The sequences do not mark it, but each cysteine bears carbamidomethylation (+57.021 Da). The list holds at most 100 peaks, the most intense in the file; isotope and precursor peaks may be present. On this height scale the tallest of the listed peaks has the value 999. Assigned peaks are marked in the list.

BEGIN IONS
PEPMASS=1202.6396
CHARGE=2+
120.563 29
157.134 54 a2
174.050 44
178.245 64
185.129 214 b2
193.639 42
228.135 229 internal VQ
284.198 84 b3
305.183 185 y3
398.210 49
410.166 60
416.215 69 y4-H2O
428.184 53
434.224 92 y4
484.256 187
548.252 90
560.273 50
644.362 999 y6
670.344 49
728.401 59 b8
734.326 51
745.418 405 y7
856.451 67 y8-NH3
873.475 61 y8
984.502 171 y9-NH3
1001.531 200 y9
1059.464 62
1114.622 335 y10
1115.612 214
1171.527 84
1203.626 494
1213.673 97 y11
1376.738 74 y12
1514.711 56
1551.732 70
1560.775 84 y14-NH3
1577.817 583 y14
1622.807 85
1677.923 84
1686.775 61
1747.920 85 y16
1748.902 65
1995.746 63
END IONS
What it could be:
#1 AIVQSGTAVSNYVIQQTPIESAK	99%
Modifications: none
Mass error: +0.0 ppm
Intensity explained: 66%
Bonds covered: 14 of 22
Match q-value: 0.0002
Protein's organism: Trichoplusia ni
Measured neutral mass: 2403.265 Da
Stretches of unproven order: A1-I2, Q4-T7, S10-N11, P18-I19, S21-K23

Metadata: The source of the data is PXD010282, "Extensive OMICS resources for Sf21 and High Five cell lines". The study's record names Spodoptera frugiperda and Trichoplusia ni. Recorded for this sample: strain: High Five; material: cells; extract: tryptic peptides, high pH reversed-phase prefractionated; method: MaxQuant Andromeda peak list, HCD FTMS. Proteolysis was carried out with trypsin. Note that fragments of known charge are reported as if singly charged.